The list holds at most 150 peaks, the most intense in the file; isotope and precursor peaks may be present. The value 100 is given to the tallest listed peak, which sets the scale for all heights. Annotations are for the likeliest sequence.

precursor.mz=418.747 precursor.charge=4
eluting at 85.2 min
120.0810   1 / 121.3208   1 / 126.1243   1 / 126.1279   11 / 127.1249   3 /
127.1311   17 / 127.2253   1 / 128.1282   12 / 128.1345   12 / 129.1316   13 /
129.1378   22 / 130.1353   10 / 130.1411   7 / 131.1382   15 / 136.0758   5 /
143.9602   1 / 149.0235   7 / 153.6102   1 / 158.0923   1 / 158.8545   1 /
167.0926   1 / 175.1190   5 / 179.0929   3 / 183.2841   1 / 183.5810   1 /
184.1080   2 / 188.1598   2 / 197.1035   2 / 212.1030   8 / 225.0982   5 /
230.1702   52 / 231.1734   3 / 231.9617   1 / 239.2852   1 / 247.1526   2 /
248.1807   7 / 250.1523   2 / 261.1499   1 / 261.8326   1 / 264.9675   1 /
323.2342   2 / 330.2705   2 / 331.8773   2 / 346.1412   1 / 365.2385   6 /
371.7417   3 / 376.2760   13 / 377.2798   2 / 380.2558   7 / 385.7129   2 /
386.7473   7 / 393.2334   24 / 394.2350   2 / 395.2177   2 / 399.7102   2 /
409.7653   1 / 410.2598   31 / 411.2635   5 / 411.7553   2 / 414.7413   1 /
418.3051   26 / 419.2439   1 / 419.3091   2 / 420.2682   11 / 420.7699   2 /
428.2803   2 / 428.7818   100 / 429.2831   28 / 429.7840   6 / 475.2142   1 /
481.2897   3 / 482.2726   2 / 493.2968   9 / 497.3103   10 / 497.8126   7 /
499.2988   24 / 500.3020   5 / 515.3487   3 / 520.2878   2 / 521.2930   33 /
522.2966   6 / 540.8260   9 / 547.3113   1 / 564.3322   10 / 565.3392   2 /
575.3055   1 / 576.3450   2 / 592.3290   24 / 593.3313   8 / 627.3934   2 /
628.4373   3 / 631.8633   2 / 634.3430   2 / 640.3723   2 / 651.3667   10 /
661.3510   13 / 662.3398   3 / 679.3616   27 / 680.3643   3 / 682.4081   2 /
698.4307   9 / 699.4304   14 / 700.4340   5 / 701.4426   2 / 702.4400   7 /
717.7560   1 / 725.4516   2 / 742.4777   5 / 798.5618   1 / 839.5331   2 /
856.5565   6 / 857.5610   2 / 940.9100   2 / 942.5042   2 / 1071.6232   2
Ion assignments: 376.28 = y1; 323.23 = y3++; 380.26 = y4++; 856.56 = y5; 428.78 = y5++; 497.31 = y6++; 331.88 = y6+++; 540.83 = y7++; 576.35 = y8++; 640.37 = y9++; 393.23 = b1; 521.29 = b2; 592.33 = b3; 679.36 = b4; 515.35 = y2-NH3; 628.44 = y3-NH3; 742.48 = y4-NH3; 371.74 = y4-NH3++; 839.53 = y5-NH3; 631.86 = y9-NH3++; 575.31 = b3-NH3; 661.35 = b4-H2O; 662.34 = b4-NH3; 399.71 = b5-H2O++; 365.24 = a1; 493.30 = a2; 564.33 = a3; 651.37 = a4; 184.11 = PN-CO internal; 197.10 = SH-CO internal; 212.10 = PN internal; 225.10 = SH internal; 481.29 = PNLR internal; 136.08 = imm. Y; 230.17 = cleaved tag; 126.12 = reporter ion; 126.13 = reporter ion; 127.12 = reporter ion; 127.13 = reporter ion; 128.13 = reporter ion; 128.13 = reporter ion; 129.13 = reporter ion; 129.14 = reporter ion; 130.14 = reporter ion; 130.14 = reporter ion; 131.14 = reporter ion; 231.17 = cleaved tag isotope; 377.28 = y1 isotope; 394.24 = b1 isotope; 429.28 = y5++ isotope; 429.78 = y5++ 2nd isotope; 497.81 = y6++ isotope; 522.30 = b2 isotope; 565.34 = a3 isotope; 593.33 = b3 isotope; 680.36 = b4 isotope; 857.56 = y5 isotope
Possible sequences:
1) [+229.1629]-YQASHPNLRK[+229.1629] | 99%
Calculated mass: 1670.9622 Da | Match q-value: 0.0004 | Neutral mass: 1670.959 Da | Order taken from the database: L8-R9

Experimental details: The sample originates from Homo sapiens. Experimental condition: material: lung tissue; clinical group: never-smoker lung adenocarcinoma without EGFR or ALK alteration; extract: tryptic peptides, high-pH reversed-phase fraction, global proteome; fraction: 8. Digested with trypsin. Setup: Q Exactive, HCD.